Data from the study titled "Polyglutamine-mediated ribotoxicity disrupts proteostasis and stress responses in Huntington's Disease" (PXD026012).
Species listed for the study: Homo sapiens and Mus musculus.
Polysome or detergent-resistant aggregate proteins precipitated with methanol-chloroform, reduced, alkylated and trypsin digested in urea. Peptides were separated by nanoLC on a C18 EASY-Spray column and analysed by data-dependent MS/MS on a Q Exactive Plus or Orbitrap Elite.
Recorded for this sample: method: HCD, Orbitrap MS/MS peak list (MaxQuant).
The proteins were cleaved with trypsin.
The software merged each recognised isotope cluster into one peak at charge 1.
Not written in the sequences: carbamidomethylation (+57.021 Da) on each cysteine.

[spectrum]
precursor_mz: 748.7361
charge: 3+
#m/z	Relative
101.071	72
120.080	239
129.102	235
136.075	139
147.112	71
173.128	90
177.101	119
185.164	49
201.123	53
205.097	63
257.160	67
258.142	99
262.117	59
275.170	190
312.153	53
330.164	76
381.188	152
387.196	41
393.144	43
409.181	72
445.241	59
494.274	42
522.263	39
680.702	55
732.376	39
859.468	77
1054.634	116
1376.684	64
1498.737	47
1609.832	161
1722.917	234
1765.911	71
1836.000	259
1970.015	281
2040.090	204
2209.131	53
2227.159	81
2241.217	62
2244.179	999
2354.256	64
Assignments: y1 (147.11); y2 (275.17); y14 (1609.83); y15 (1722.92); y16 (1836.00); y18 (2040.09); y18+++ (680.70); b2 (205.10); b3 (262.12); b4 (409.18); b5 (522.26); b18 (1970.02); y1-H2O (129.10); y2-H2O (257.16); y2-NH3 (258.14); a2 (177.10); a4 (381.19); a5 (494.27); prec (2244.18); immonium Q (101.07); immonium F (120.08)
Putative peptide: GFGFILFKDSSSVEKVLDQK - good, 90%
Mods: none; Calculated monoisotopic mass: 2243.1838 Da; Error: +1.2 ppm; Explained intensity: 74%; Bond coverage: 7 of 19; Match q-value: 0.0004; Source protein: Heterogeneous nuclear ribonucleoprotein A/B (Hnrnpab, Q99020); Neutral mass: 2243.186 Da